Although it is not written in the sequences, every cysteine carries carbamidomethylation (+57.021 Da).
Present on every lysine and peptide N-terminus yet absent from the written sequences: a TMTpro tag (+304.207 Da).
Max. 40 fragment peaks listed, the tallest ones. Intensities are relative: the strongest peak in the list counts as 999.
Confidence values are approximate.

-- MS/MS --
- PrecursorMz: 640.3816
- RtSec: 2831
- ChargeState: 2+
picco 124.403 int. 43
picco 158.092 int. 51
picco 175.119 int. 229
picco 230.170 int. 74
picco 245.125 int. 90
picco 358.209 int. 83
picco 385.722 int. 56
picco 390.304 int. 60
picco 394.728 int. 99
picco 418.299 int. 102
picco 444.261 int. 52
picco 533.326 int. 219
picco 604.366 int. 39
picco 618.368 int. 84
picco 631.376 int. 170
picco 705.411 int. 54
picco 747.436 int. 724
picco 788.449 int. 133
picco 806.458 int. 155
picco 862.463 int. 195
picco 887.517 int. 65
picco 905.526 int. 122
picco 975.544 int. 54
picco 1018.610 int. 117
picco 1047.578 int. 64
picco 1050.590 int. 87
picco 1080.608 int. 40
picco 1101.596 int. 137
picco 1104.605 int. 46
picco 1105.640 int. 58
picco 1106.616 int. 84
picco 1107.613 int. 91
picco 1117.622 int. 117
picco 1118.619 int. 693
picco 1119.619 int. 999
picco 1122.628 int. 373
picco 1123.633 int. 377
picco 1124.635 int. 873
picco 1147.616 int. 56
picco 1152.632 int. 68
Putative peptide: LDATTVLSR
How sure: firm
Other possibilities: -
Monoisotopic mass: 1278.7468 Da
Precursor mass error: +1.4 ppm
Intensity explained: 37%
Cleavages seen: 8 of 8
From protein: ATP synthase F(1) complex catalytic subunit beta, mitochondrial (Atp5f1b, P56480)
Neutral mass: 1278.749 Da
Order not fixed by the main ion series: none
Annotation:
747.44,y_7
175.12,y_1
533.33,b_2
862.46,y_8
631.38,parent-H2O²⁺
806.46,b_5
788.45,b_5-H2O
905.53,b_6
1018.61,b_7
418.30,b_1
245.13,y_2-NH3
358.21,y_3-NH3
887.52,b_6-H2O
390.30,a_1
1105.64,b_8
705.41,b_4
158.09,y_1-NH3
604.37,b_3

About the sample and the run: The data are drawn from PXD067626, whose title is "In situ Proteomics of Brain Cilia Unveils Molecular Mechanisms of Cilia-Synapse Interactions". Material from Mus musculus was analysed. Sample conditions: extract: streptavidin-enriched biotinylated proteins; fraction: fraction 7. enzyme=trypsin. The experiment used HCD for fragmentation.